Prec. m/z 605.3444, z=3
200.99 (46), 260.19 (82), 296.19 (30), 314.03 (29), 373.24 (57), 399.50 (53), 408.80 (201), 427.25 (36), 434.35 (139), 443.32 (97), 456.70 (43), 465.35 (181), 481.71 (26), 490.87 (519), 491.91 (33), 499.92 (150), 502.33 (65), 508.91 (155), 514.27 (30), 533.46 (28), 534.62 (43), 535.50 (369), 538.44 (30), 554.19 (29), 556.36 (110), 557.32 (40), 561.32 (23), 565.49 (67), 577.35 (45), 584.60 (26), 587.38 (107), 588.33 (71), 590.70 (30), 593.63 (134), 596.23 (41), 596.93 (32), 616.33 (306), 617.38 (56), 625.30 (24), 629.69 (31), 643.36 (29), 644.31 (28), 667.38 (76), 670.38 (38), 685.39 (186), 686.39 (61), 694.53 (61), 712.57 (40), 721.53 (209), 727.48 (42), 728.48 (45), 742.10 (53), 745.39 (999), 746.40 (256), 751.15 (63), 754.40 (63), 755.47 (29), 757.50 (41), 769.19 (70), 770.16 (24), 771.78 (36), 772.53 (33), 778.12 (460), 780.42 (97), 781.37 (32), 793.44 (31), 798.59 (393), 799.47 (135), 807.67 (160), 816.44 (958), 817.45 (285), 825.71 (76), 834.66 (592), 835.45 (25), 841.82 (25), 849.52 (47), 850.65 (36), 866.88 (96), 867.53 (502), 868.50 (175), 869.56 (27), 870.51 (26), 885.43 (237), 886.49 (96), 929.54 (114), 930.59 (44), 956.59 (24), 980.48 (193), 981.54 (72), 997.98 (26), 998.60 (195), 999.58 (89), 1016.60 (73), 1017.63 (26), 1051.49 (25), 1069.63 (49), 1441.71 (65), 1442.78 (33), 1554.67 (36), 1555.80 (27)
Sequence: LSLLEELSLAENQ(deam)LLK (confidence 90%) / LSLLEELSLAEN(deam)QLLK (confidence 10%)
Modifications: deamidation on Q13; Error: +1.6 ppm; Backbone bonds with an ion: 14 of 15; Measured neutral mass: 1813.011 Da; Residues whose order the peaks leave open: L1-S2
Annotation, taking the likeliest candidate:
260.19 y(2)
373.24 y(3)
502.33 y(4)
616.33 y(5)
745.39 y(6)
816.44 y(7)
408.80 y(7)++
929.54 y(8)
465.35 y(8)++
1016.60 y(9)
508.91 y(9)++
565.49 y(10)++
694.53 y(12)++
751.15 y(13)++
807.67 y(14)++
427.25 b(4)
556.36 b(5)
685.39 b(6)
885.43 b(8)
443.32 b(8)++
998.60 b(9)
1069.63 b(10)
535.50 b(10)++
1441.71 b(13)
721.53 b(13)++
778.12 b(14)++
834.66 b(15)++
727.48 y(6)-H2O
296.19 b(3)-H2O
667.38 b(6)-H2O
780.42 b(7)-H2O
434.35 b(8)-H2O++
980.48 b(9)-H2O
490.87 b(9)-H2O++
499.92 b(9)++ or y(9)-H2O++
798.59 b(7) or y(14)-H2O++
557.32 b(5) 13C
617.38 y(5) 13C
686.39 b(6) 13C
746.40 y(6) 13C
781.37 b(7)-H2O 13C
817.45 y(7) 13C
886.49 b(8) 13C
930.59 y(8) 13C
981.54 b(9)-H2O 13C
999.58 b(9) 13C
1017.63 y(9) 13C
1442.78 b(13) 13C

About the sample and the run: The sample material stems from Homo sapiens. Sample conditions: clinical group: degenerated disc. The proteins underwent trypsin digestion. Acquired on LTQ Orbitrap Velos with CID. Expect fragment mass errors of up to 0.5 m/z.